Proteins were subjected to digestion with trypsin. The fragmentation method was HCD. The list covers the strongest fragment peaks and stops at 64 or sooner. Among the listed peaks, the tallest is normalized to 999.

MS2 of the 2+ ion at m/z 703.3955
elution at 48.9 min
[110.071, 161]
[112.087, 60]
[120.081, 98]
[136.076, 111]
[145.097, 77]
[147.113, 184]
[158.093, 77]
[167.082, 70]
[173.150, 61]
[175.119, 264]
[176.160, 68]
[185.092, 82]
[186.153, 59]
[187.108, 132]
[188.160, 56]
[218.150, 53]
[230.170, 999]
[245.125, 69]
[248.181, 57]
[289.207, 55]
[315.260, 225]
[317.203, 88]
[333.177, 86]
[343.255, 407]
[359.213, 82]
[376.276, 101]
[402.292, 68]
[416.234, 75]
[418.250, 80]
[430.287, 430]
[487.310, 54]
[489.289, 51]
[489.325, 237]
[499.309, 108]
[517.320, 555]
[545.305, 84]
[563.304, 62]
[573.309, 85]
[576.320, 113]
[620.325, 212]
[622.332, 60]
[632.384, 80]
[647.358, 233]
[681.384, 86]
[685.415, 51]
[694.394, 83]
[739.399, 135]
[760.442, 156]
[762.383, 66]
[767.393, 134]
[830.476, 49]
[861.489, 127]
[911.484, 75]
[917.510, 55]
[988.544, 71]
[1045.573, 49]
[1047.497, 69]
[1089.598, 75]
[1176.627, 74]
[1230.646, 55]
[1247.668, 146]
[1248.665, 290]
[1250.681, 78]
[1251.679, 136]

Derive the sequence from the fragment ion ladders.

The precursor has m/z 703.3955 and charge 2+, which gives a neutral mass of 1404.776 Da.

Stepping through the y ions from the C-terminus, beginning from water plus a proton (19.018):
y1 175.119: +156.101 = R
y? 545.305: +370.186 = residues not identified by this step
y? 830.476: +285.171 = residues not identified by this step
y? 917.510: +87.034 = S
y? 988.544: +71.034 = A
y? 1089.598: +101.054 = T
Gap between the last y ion and the whole peptide (MH+): 316.19 = S with the terminal +229.16

For the b series, read from the N-terminus and start from a proton (1.007):
b1 317.203: +316.196 = S with the terminal +229.16
b2 418.250: +101.047 = T
b3 489.289: +71.039 = A
b4 576.320: +87.031 = S
b5 647.358: +71.038 = A
b6 760.442: +113.084 = L/I
b7 861.489: +101.047 = T
b9 1045.573: +184.084 = a gap consistent with P + S
Step from the final b ion to the whole peptide (MH+ - H2O): 342.20 = a gap consistent with R + W

From b 1045.573, y 175.119 and the neutral mass: 186.10 = a gap consistent with W, or S + V

The steps fix [+229.1629]-STASALT[184.084 Da][186.10 Da]R, where a mass stands for residues that they leave open. L stands for leucine or isoleucine, which have the same mass.

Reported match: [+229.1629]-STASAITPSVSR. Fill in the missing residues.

- PS: calculated 184.085, observed 184.084
- VS: calculated 186.100, observed 186.10
The whole peptide comes to 1404.778 Da, against 1404.776 measured.

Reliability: 99%
Peak identities: 112.087 (immonium R-17) | 158.093 (y(1)-17) | 175.119 (y(1)) | 230.170 (cleaved tag) | 245.125 (y(2)-17) | 289.207 (a(1)) | 317.203 (b(1)) | 418.250 (b(2)) | 489.289 (b(3)) | 545.305 (y(5)) | 576.320 (b(4)) | 647.358 (b(5)) | 694.394 (precursor-18^2) | 760.442 (b(6)) | 830.476 (y(8)) | 861.489 (b(7)) | 917.510 (y(9)) | 988.544 (y(10)) | 1045.573 (b(9)) | 1089.598 (y(11))